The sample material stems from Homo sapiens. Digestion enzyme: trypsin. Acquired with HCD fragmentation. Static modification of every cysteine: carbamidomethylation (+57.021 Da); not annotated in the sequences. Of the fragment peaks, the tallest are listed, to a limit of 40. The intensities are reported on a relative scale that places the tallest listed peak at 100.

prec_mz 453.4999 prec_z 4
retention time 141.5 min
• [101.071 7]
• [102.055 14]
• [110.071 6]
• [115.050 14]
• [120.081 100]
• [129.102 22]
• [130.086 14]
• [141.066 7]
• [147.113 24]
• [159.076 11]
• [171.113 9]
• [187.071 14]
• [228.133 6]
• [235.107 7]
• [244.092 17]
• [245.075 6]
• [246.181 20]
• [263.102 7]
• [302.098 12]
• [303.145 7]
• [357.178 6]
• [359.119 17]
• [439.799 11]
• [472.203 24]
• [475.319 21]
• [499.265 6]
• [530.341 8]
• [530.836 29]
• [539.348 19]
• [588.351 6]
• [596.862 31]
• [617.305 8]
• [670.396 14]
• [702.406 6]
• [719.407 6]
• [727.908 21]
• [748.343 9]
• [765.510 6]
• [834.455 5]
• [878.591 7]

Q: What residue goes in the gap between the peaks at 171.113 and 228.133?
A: The gap is 57.020, which matches glycine (G), residue mass 57.021.

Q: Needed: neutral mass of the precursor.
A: 1809.970 Da [(m/z − 1.00728) × 4].

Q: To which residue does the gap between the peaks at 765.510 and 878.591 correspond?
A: The step is 113.081; leucine or isoleucine (L/I) has residue mass 113.084 and matches it.

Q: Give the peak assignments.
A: y1 (147.113); y2 (246.181); y6 (765.510); y7 (878.591); y7²⁺ (439.799); y8²⁺ (475.319); y9²⁺ (539.348); y10²⁺ (596.862); y11²⁺ (670.396); y12²⁺ (727.908); b2 (171.113); b3 (228.133); b4 (357.178); b5 (472.203); y1-H2O (129.102); y1-NH3 (130.086); y9-NH3²⁺ (530.836); y10-NH3²⁺ (588.351); int GG (115.050); int GE-CO (159.076); int GE (187.071); int DF-CO (235.107); int DQ (244.092); int ED (245.075); int DF (263.102); int GED (302.098); int GGED (359.119); imm(Q) (101.071); imm(E) (102.055); imm(H) (110.071); imm(F) (120.081)

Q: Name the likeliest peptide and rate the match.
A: LGGEDFDQALLRHIVK
Certainty: 99%